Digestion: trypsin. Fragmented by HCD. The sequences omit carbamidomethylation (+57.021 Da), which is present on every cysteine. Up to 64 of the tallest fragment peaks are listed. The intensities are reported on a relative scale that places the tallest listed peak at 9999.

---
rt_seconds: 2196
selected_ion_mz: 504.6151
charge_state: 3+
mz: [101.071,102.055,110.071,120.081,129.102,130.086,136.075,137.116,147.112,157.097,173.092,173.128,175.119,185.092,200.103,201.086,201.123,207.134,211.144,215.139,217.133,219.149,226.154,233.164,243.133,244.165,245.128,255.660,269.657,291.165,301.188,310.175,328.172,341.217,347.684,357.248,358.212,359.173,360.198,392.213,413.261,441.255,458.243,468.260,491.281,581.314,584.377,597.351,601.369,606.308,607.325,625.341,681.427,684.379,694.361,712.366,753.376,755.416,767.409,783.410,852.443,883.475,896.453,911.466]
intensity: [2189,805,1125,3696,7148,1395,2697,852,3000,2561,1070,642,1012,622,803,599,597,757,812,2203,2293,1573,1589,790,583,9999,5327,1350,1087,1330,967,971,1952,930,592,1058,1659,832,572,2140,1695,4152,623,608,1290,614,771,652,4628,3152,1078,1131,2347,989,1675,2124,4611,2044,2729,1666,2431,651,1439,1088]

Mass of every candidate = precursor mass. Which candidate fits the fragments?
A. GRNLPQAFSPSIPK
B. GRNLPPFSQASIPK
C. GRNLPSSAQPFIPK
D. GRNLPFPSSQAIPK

C: GRNLPSSAQPFIPK. For the b and y ions, the match counts are 6 for A, 6 for B, 12 for C and 6 for D.

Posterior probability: 0.99
Annotation: 101.071 is Imm-Q, 120.081 is Imm-F, 129.102 is y(1)-H2O, 130.086 is y(1)-NH3, 147.112 is y(1), 226.154 is y(2)-H2O, 244.165 is y(2), 269.657 is b(5)(2+), 301.188 is y(5)(2+), 328.172 is b(3), 347.684 is b(7)-H2O(2+), 357.248 is y(3), 358.212 is internal PFI, 413.261 is a(4), 441.255 is b(4), 601.369 is y(5), 607.325 is b(6)-H2O, 625.341 is b(6), 684.379 is a(7), 694.361 is b(7)-H2O, 712.366 is b(7), 755.416 is a(8), 783.410 is b(8), 883.475 is a(9), 911.466 is b(9)